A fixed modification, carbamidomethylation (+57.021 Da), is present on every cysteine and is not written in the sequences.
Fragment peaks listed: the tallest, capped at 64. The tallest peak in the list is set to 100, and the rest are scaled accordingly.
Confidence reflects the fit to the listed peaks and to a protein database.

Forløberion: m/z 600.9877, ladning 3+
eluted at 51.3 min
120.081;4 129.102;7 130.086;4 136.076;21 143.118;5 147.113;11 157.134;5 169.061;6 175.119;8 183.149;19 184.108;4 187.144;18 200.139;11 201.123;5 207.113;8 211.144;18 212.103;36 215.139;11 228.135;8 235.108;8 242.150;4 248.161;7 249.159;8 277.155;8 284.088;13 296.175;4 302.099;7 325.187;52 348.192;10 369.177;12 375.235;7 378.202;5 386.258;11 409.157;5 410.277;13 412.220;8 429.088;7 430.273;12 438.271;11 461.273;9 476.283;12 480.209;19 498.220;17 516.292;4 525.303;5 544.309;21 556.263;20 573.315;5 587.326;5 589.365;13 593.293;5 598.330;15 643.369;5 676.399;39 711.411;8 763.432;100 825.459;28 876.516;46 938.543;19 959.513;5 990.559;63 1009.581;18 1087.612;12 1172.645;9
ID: EGDLTLYAINLHNVTK (confidence 0.99)
PTMs: none
Elemental formula: C80H129N21O26
Theoretical neutral mass: 1799.9418 Da
Bonds covered: 11 of 15
Source protein: Heparanase (HPSE, Q9Y251)
Peak identities:
y1-H2O 129.102
y1-NH3 130.086
immonium Y 136.076
y1 147.113
b2-H2O 169.061
y2 248.161
b3-H2O 284.088
b3 302.099
LYA internal 348.192
TLY internal 378.202
y4 461.273
b5-H2O 498.220
y5 598.330
y11(2+) 643.369
y6 711.411
y7 825.459
y8 938.543
y9 1009.581
y10 1172.645

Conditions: This one is from Homo sapiens. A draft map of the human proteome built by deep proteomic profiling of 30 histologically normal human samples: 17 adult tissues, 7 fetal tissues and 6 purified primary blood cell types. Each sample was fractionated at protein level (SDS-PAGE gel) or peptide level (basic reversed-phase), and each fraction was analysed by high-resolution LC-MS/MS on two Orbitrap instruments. Experimental condition: clinical group: histologically normal; time: adult; material: platelets; extract: SDS-PAGE gel protein fractionation; method: gel fractionation, LTQ Orbitrap Velos; fraction: 26. The protease here was trypsin. These are HCD spectra.